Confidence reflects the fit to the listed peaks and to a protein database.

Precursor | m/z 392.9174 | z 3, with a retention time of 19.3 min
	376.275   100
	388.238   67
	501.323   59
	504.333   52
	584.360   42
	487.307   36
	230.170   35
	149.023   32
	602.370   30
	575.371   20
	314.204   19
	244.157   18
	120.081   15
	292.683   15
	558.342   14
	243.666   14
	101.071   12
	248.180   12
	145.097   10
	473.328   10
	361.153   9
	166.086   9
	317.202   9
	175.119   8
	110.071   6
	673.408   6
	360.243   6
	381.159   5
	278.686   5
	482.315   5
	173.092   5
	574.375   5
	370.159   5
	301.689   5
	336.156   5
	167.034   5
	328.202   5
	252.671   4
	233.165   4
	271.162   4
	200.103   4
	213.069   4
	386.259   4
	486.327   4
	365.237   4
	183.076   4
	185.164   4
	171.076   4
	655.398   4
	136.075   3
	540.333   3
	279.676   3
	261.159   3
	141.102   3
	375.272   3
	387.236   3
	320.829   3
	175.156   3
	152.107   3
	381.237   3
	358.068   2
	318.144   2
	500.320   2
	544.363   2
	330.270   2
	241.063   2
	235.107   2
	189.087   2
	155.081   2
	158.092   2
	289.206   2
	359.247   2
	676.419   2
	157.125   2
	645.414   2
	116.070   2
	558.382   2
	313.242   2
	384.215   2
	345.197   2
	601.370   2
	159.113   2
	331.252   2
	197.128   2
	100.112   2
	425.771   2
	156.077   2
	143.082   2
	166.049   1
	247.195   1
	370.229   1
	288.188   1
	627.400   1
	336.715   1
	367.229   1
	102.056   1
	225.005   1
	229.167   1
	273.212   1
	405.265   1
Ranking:
#1 [TMT6plex]-SALTAQK[TMT6plex] - 0.95
Modified residues: a TMT 6/10/11-plex tag on the N-terminus and a TMT 6/10/11-plex tag on K7
Formula: C46[13C]8H95N11[15N]2O15
Calculated monoisotopic mass: 1175.7280 Da
Precursor error: +2.0 ppm
Cleavages seen: 6 of 6
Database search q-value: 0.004
Protein: Molybdate ABC transporter substrate-binding protein (modA, A0A6P1ZHP4)
Location: 152-158
Organism: Oceanidesulfovibrio marinus
Observed mass: 1175.730 Da
Assigned peaks: imm Q at 101.071; int. TA-CO at 145.097; int. TA-H2O at 155.081; int. TA at 173.092; int. AQ at 200.103; whole tag at 230.170; y2-NH3++ at 244.157; y2++ at 252.671; y3-NH3++ at 279.676; y3++ at 288.188; a1 at 289.206; b1 at 317.202; y1-NH3 at 359.247; a2 at 360.243; b2-H2O at 370.229; y1 at 376.275; precursor-NH3+++ at 387.236; b2 at 388.238; a3 at 473.328; y2-NH3 at 487.307; b3 at 501.323; y2 at 504.333; y3-NH3 at 558.342; a4 at 574.375; y3 at 575.371; b4-H2O at 584.360; b4 at 602.370; a5 at 645.414; b5-H2O at 655.398; b5 at 673.408; y4 at 676.419

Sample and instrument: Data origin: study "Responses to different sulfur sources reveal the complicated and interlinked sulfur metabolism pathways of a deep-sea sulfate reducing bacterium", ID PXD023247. Biological source: Oceanidesulfovibrio marinus. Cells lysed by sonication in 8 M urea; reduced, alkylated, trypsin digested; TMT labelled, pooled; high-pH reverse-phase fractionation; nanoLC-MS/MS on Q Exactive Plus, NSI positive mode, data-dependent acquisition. Recorded for this sample: run type: fraction series; strain: CS1; material: cells. Enzymatic digestion was performed using trypsin. Mass spectrometer Q Exactive Plus, fragmentation HCD.